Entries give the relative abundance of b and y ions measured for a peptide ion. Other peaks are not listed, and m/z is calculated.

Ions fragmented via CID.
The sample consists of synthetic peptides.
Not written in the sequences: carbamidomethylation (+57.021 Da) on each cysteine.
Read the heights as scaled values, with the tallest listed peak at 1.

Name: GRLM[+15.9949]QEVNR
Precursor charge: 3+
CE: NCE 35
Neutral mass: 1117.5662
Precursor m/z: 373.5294
|| m/z (Th) || height || annotation ||
|| 145.085 || 0.01 || y2^2 ||
|| 175.119 || 0.16 || y1 ||
|| 194.619 || 0.03 || y3^2 ||
|| 214.130 || 0.07 || b2 ||
|| 237.628 || 0.15 || b4^2 ||
|| 259.140 || 0.02 || y4^2 ||
|| 289.162 || 0.27 || y2 ||
|| 301.658 || 0.31 || b5^2 ||
|| 323.169 || 0.11 || y5^2 ||
|| 327.214 || 0.09 || b3 ||
|| 366.179 || 0.68 || b6^2 ||
|| 388.230 || 1.00 || y3 ||
|| 396.687 || 0.03 || y6^2 ||
|| 415.713 || 0.20 || b7^2 ||
|| 453.229 || 0.05 || y7^2 ||
|| 472.735 || 0.04 || b8^2 ||
|| 474.249 || 0.22 || b4 ||
|| 517.273 || 0.28 || y4 ||
|| 531.280 || 0.01 || y8^2 ||
|| 602.308 || 0.04 || b5 ||
|| 645.331 || 0.11 || y5 ||
|| 731.350 || 0.03 || b6 ||
|| 830.419 || 0.01 || b7 ||

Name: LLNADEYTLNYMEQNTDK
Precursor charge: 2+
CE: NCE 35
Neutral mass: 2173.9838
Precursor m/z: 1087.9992
|| m/z (Th) || height || annotation ||
|| 341.218 || 0.03 || b3 ||
|| 363.187 || 0.03 || y3 ||
|| 412.255 || 0.04 || b4 ||
|| 477.230 || 0.15 || y4 ||
|| 527.282 || 0.08 || b5 ||
|| 605.289 || 0.19 || y5 ||
|| 628.285 || 0.02 || y10^2 ||
|| 656.325 || 0.08 || b6 ||
|| 734.332 || 0.41 || y6 ||
|| 760.340 || 0.01 || y12^2 ||
|| 819.388 || 0.17 || b7 ||
|| 824.862 || 0.01 || y13^2 ||
|| 865.372 || 0.49 || y7 ||
|| 882.375 || 0.03 || y14^2 ||
|| 917.894 || 0.01 || y15^2 ||
|| 920.436 || 0.18 || b8 ||
|| 974.915 || 0.15 || y16^2 ||
|| 1028.435 || 0.50 || y8 ||
|| 1031.457 || 0.03 || y17^2 ||
|| 1033.520 || 0.27 || b9 ||
|| 1142.478 || 1.00 || y9 ||
|| 1147.563 || 0.10 || b10 ||
|| 1255.562 || 0.42 || y10 ||
|| 1310.626 || 0.21 || b11 ||
|| 1356.610 || 0.58 || y11 ||
|| 1441.667 || 0.10 || b12 ||
|| 1519.673 || 0.28 || y12 ||
|| 1570.709 || 0.09 || b13 ||
|| 1648.716 || 0.15 || y13 ||
|| 1698.768 || 0.08 || b14 ||
|| 1763.743 || 0.09 || y14 ||
|| 1812.811 || 0.02 || b15 ||
|| 1834.780 || 0.05 || y15 ||
|| 1913.859 || 0.01 || b16 ||
|| 1948.823 || 0.01 || y16 ||

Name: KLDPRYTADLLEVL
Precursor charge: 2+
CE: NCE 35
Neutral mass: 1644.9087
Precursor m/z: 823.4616
|| m/z (Th) || height || annotation ||
|| 231.170 || 0.01 || y2 ||
|| 242.186 || 0.01 || b2 ||
|| 357.213 || 0.31 || b3 ||
|| 360.213 || 0.01 || y3 ||
|| 437.743 || 0.01 || b7^2 ||
|| 454.266 || 0.01 || b4 ||
|| 473.261 || 0.01 || b8^2 ||
|| 473.297 || 0.01 || y4 ||
|| 530.775 || 0.03 || b9^2 ||
|| 586.381 || 0.02 || y5 ||
|| 587.317 || 0.05 || b10^2 ||
|| 610.367 || 0.01 || b5 ||
|| 643.859 || 0.15 || b11^2 ||
|| 645.359 || 0.01 || y11^2 ||
|| 701.408 || 0.04 || y6 ||
|| 702.872 || 0.01 || y12^2 ||
|| 708.380 || 0.60 || b12^2 ||
|| 757.914 || 1.00 || b13^2 ||
|| 759.414 || 0.03 || y13^2 ||
|| 772.445 || 0.01 || y7 ||
|| 773.430 || 0.01 || b6 ||
|| 873.493 || 0.01 || y8 ||
|| 874.478 || 0.01 || b7 ||
|| 945.515 || 0.02 || b8 ||
|| 1036.556 || 0.01 || y9 ||
|| 1060.542 || 0.13 || b9 ||
|| 1173.626 || 0.04 || b10 ||
|| 1192.657 || 0.01 || y10 ||
|| 1286.710 || 0.04 || b11 ||
|| 1289.710 || 0.66 || y11 ||
|| 1404.737 || 0.02 || y12 ||
|| 1415.753 || 0.03 || b12 ||
|| 1514.821 || 0.01 || b13 ||
|| 1517.821 || 0.01 || y13 ||

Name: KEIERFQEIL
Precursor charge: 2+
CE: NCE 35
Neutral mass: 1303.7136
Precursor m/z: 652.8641
|| m/z (Th) || height || annotation ||
|| 245.186 || 0.04 || y2 ||
|| 258.145 || 0.02 || b2 ||
|| 371.229 || 0.02 || b3 ||
|| 374.229 || 0.01 || y3 ||
|| 402.224 || 0.04 || b6^2 ||
|| 403.232 || 0.01 || y6^2 ||
|| 466.253 || 0.02 || b7^2 ||
|| 500.271 || 0.03 || b4 ||
|| 502.287 || 0.01 || y4 ||
|| 524.295 || 0.02 || y8^2 ||
|| 530.775 || 0.35 || b8^2 ||
|| 587.317 || 1.00 || b9^2 ||
|| 588.817 || 0.05 || y9^2 ||
|| 656.373 || 0.01 || b5 ||
|| 803.441 || 0.06 || b6 ||
|| 805.457 || 0.04 || y6 ||
|| 931.500 || 0.07 || b7 ||
|| 934.499 || 0.02 || y7 ||
|| 1047.583 || 0.06 || y8 ||
|| 1060.542 || 0.04 || b8 ||
|| 1173.626 || 0.02 || b9 ||
|| 1176.626 || 0.12 || y9 ||